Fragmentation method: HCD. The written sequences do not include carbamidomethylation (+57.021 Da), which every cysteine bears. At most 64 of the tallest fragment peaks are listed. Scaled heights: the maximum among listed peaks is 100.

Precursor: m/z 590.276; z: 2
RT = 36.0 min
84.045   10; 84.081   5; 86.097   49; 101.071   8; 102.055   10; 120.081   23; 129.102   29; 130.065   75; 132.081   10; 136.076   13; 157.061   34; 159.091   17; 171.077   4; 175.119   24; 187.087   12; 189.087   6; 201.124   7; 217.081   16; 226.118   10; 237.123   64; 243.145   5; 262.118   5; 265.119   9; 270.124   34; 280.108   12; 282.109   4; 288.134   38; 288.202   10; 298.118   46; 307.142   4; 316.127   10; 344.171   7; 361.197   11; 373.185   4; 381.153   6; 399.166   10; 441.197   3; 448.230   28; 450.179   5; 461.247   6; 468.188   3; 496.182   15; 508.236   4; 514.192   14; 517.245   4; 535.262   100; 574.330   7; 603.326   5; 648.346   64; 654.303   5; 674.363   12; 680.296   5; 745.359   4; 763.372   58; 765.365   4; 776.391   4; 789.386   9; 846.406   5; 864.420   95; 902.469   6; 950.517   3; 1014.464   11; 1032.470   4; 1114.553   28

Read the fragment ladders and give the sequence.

The 2+ precursor at m/z 590.276 corresponds to a neutral mass of 1178.537 Da.

y series | from C-terminus | start H2O + H+ (19.018):
y1 175.119: +156.101 = R
y2 361.197: +186.078 = W
y3 448.230: +87.033 = S
y4 535.262: +87.032 = S
y5 648.346: +113.084 = L/I
y6 763.372: +115.026 = D
y7 864.420: +101.048 = T
Delta (MH+ - last y): 315.12 = possibly E + W

Combined: [gap 315.12]TDLSSWR. These steps give only the mass of each gap. L stands for leucine or isoleucine, which have the same mass.

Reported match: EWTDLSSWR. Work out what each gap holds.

The gap of 315.12 is EW, calculated 315.122.
Peptide mass: 1178.536 Da (calculated).

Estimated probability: 99%
Ions assigned:
535.262: y_4
864.420: y_7
648.346: y_5
763.372: y_6
86.097: immonium L/I
298.118: b_2-H2O
288.134: a_2
448.230: y_3
175.119: y_1
159.091: immonium W
217.081: int. TD
514.192: b_4-H2O
361.197: y_2
316.127: b_2
399.166: b_3-H2O
84.045: immonium E-H2O
102.055: a_1
201.124: int. LS
344.171: y_2-NH3
189.087: int. TD-CO
846.406: y_7-H2O
745.359: y_6-H2O
373.185: y_6-H2O^2+
Another precursor seems to contribute: TYFNKPDIDAWELR (3+), giving b_2 265.119, y_2 288.202, y_4 603.326, y_5 674.363, y_6 789.386, y_7 902.469, y_9 1114.553